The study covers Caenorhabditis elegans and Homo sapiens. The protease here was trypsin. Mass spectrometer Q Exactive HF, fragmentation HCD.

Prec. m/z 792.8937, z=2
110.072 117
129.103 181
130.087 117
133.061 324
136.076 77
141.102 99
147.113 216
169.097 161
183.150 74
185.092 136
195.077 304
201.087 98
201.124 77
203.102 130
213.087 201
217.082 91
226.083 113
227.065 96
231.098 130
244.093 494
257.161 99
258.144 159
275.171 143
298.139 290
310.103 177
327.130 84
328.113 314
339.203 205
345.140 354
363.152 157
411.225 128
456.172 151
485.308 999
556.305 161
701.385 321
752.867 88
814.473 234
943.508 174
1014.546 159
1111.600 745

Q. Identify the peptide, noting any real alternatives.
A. ETDQPAEISEPLQK, probability 99%

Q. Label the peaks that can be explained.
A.
* 129.103 = y1-H2O
* 130.087 = y1-NH3
* 141.102 = int. PA-CO
* 147.113 = y1
* 169.097 = int. PA
* 201.087 = int. AE
* 201.124 = int. IS
* 203.102 = a2
* 213.087 = b2-H2O
* 217.082 = int. TD
* 231.098 = b2
* 244.093 = int. DQ
* 257.161 = y2-H2O
* 258.144 = y2-NH3
* 275.171 = y2
* 298.139 = int. PAE
* 327.130 = int. TDQ-H2O
* 328.113 = b3-H2O
* 339.203 = int. PLQ
* 345.140 = int. TDQ
* 411.225 = int. PAEI
* 456.172 = b4-H2O
* 485.308 = y4
* 556.305 = y10^2
* 701.385 = y6
* 814.473 = y7
* 943.508 = y8
* 1014.546 = y9
* 1111.600 = y10

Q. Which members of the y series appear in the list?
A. y1, y2, y4, y6, y7, y8, y9 and y10.